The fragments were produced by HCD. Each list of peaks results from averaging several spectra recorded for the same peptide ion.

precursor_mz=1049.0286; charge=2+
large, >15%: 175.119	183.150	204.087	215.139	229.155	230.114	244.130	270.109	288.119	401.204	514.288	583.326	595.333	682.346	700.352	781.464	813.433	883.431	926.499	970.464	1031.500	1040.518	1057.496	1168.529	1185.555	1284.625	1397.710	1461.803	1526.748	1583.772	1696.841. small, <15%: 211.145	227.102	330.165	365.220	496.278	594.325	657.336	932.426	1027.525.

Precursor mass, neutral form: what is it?
That works out to 2096.043 Da: (m/z − 1.00728) × 2.

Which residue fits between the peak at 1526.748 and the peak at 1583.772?
The step is 57.024; glycine (G) has residue mass 57.021 and matches it.

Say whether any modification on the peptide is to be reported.
The answer is no.

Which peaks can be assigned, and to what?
[(175.119, "y1"), (227.102, "internal-PE"), (270.109, "b3-H2O"), (288.119, "b3"), (330.165, "internal-SEL"), (401.204, "b4"), (496.278, "b5-H2O"), (514.288, "b5"), (657.336, "y5"), (682.346, "b7-H2O"), (700.352, "b7"), (813.433, "b8"), (883.431, "y7"), (970.464, "y8"), (1040.518, "precursor-NH3^2+"), (1057.496, "y9"), (1168.529, "y10-NH3"), (1185.555, "y10"), (1284.625, "y11"), (1397.710, "y12"), (1526.748, "y13"), (1583.772, "y14")]

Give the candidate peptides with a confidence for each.
ASELLGEIVQSSPEFTYAR
How sure: 99%

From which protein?
Transcriptional activator CadC (cadC, P23890), residues 358 to 376.

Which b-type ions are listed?
b3, b4, b5, b7 and b8.